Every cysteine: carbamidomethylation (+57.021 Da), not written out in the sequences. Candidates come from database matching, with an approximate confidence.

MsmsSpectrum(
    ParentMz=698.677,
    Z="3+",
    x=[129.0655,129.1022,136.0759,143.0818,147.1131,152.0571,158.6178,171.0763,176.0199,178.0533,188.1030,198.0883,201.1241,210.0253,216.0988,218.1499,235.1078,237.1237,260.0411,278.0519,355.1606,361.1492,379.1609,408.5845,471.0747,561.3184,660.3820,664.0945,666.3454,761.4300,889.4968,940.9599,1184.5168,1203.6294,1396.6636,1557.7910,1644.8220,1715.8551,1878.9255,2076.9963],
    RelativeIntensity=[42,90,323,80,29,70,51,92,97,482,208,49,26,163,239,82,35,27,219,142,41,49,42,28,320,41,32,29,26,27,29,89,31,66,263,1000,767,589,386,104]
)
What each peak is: 147.1131: y1, 218.1499: y2, 561.3184: y5, 889.4968: y8, 1203.6294: y10, 666.3454: y11++, 1557.7910: y13, 1644.8220: y14, 1715.8551: y15, 1878.9255: y16, 216.0988: b2, 379.1609: b3, 129.1022: y1-H2O, 201.1241: y2-NH3, 198.0883: b2-H2O, 361.1492: b3-H2O, 188.1030: a2, 235.1078: internal YA, 355.1606: internal PEQ, 136.0759: immonium Y
Ranking:
1) NTYASPEQWQEKAETLAK (0.99)
Modified residues: none
Elemental formula: C92H140N24O32
Share of listed intensity explained: 63%
Cleavages seen: 10 of 17
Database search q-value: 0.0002
From protein: Phosphoenolpyruvate carboxykinase (ATP) (pckA, Q8X733)
Location: 498-515
Protein's organism: Escherichia coli
Observed mass: 2093.009 Da

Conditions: Taxon: Escherichia coli. The study asks which proteins localize E. coli mRNAs to the cell poles. Polar transcripts tagged with MS2 binding sites, or an untagged binding-site control, were expressed in a minicell-producing strain. Proteins bound to MS2-GFP were pulled down from purified minicells with anti-GFP and identified by LC-MS/MS. Sample details: strain: chi1488 (minicell-producing); material: minicells (cell poles); extract: anti-GFP pull-down of MS2-GFP-bound RNA, on-bead tryptic digest. The digestion used trypsin. Mass spectrometer used: Q Exactive Plus. Charge deconvolution was applied to those fragments whose charge was readable.